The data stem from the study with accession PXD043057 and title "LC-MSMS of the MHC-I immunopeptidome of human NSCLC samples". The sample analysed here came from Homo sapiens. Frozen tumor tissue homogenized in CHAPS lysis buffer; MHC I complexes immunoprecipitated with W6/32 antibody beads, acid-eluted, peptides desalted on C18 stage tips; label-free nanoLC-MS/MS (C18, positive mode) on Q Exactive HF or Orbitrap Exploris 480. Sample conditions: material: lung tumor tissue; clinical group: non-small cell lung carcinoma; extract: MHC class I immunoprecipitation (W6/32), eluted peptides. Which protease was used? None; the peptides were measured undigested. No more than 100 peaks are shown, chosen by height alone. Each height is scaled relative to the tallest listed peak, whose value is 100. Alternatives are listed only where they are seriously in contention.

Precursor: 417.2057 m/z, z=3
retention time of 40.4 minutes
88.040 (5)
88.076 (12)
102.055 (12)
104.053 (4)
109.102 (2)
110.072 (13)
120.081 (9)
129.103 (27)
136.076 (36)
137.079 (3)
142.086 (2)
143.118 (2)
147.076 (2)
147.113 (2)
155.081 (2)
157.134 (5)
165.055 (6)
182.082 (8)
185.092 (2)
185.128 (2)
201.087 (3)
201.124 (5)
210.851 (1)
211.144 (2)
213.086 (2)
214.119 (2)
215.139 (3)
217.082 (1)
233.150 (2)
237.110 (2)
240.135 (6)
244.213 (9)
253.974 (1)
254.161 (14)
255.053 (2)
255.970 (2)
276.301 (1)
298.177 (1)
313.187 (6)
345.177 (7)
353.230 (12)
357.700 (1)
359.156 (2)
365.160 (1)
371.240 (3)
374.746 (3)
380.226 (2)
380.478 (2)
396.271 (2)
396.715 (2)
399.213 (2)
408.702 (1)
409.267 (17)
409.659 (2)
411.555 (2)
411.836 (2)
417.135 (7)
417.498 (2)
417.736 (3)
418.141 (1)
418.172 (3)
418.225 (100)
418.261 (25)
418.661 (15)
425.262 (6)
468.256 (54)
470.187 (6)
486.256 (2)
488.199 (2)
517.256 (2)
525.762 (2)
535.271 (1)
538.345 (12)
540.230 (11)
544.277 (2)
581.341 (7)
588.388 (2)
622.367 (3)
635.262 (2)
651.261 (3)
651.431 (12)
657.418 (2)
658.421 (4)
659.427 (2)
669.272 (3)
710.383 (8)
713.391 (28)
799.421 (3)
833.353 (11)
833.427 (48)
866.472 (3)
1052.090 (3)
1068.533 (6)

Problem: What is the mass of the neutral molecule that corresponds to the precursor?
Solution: (m/z − 1.00728) × 3 = 1248.595 Da.

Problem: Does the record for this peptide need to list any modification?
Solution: No modifications to list.

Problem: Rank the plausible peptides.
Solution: RPVDLEKDDY
Probability correct: 0.99
Next best: none close

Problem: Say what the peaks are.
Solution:
mz,ion
88.040,immonium D
102.055,immonium E
136.076,immonium Y
137.079,immonium Y+i
182.082,y1
254.161,b2
353.230,b3
359.156,KDD internal
468.256,b4
486.256,DLEK internal
488.199,EKDD internal
525.762,b9-H2O²⁺
540.230,y4
581.341,b5
651.261,y5-H2O
669.272,y5
710.383,b6
1068.533,b9

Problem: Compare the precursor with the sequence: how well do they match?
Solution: -2.7 ppm, based on a calculated m/z of 417.2068.

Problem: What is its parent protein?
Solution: Headcase protein homolog (HECA, Q9UBI9), residues 104 to 113.

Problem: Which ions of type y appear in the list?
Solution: y1, y4 and y5.